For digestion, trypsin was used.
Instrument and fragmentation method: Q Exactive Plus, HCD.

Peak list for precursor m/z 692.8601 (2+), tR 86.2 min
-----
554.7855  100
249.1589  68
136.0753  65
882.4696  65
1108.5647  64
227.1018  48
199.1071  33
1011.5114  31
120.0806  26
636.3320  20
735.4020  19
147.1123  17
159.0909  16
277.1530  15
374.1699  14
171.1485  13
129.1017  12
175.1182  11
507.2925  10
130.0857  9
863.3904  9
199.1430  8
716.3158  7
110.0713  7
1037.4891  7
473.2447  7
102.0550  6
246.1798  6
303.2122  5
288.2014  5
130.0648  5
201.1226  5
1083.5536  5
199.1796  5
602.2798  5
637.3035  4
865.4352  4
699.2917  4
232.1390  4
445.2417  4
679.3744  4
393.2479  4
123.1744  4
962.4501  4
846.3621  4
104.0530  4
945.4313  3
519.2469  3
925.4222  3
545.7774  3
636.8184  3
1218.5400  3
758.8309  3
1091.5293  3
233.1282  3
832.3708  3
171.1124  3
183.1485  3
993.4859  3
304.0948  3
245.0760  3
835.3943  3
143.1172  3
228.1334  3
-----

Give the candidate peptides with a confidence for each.
IYPEFVENFVK (near certain, 99%)

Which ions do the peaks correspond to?
147.1123: y(1)
246.1798: y(2)
393.2479: y(3)
507.2925: y(4)
636.3320: y(5)
735.4020: y(6)
882.4696: y(7)
1011.5114: y(8)
1108.5647: y(9)
554.7855: y(9)(2+)
277.1530: b(2)
129.1017: y(1)-H2O
130.0857: y(1)-NH3
865.4352: y(7)-NH3
1091.5293: y(9)-NH3
545.7774: y(9)-H2O(2+)
249.1589: a(2)
199.1071: internal-PE-CO
227.1018: internal-PE
374.1699: internal-PEF
602.2798: internal-PEFVE
102.0550: imm E
120.0806: imm F
136.0753: imm Y

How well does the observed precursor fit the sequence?
The expected m/z is 692.8610, making the error -1.3 ppm.

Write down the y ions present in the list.
y1, y2, y3, y4, y5, y6, y7, y8 and y9.